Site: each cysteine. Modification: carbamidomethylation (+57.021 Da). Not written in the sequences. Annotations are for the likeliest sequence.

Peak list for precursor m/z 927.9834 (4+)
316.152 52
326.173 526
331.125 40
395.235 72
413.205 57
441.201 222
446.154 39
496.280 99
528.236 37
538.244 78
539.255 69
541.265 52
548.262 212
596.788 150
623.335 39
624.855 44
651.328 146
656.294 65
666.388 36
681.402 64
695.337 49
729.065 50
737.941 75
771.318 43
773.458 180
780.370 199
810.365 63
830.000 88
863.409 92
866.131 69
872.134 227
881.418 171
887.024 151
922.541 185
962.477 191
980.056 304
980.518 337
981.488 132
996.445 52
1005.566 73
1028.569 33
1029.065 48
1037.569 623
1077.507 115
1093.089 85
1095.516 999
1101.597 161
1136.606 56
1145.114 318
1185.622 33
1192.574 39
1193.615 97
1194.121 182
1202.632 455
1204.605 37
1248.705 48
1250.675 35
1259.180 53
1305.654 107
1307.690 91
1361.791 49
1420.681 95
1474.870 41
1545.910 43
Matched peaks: 395.235 y3+, 496.280 y4+, 666.388 y6+, 1005.566 y9+, 1248.705 y11+, 624.855 y11++, 1361.791 y12+, 681.402 y12++, 1474.870 y13+, 737.941 y13++, 1545.910 y14+, 773.458 y14++, 830.000 y15++, 887.024 y16++, 922.541 y17++, 980.056 y18++, 1037.569 y19++, 1101.597 y20++, 1145.114 y21++, 1202.632 y22++, 1259.180 y23++, 1307.690 y24++, 872.134 y24+++, 538.244 b4+, 651.328 b5+, 780.370 b6+, 881.418 b7+, 1095.516 b9+, 548.262 b9++, 1192.574 b10+, 596.788 b10++, 1305.654 b11+, 1420.681 b12+, 1028.569 y19-H2O++, 1029.065 y19-NH3++, 1093.089 y20-NH3++, 1136.606 y21-NH3++, 1193.615 y22-H2O++, 1194.121 y22-NH3++, 863.409 b7-H2O+, 962.477 b8-H2O+, 1077.507 b9-H2O+, 539.255 b9-H2O++, 623.335 a5+, 316.152 int(TVD), 326.173 int(DPL), 331.125 int(DSQ), 413.205 int(TVDP), 441.201 int(DPLD), 446.154 int(DSQD), 541.265 int(PLDSQ), 656.294 int(PLDSQD)
Interpretation: VWDHLETVDPLDSQDDANLALLSRPELGITFTK, firm
Formula: C165H258N42O55; Monoisotopic mass: 3707.8683 Da; Precursor mass error: +9.8 ppm; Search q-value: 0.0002; Species: Nematostella vectensis

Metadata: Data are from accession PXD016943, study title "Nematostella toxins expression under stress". The sample analysed here came from Nematostella vectensis. The sample: material: whole polyps (3 females pooled); strain: North Carolina population; treatment: control (20 °C, normal conditions). enzyme=trypsin. The instrument in this experiment was Q Exactive; ions were fragmented by HCD.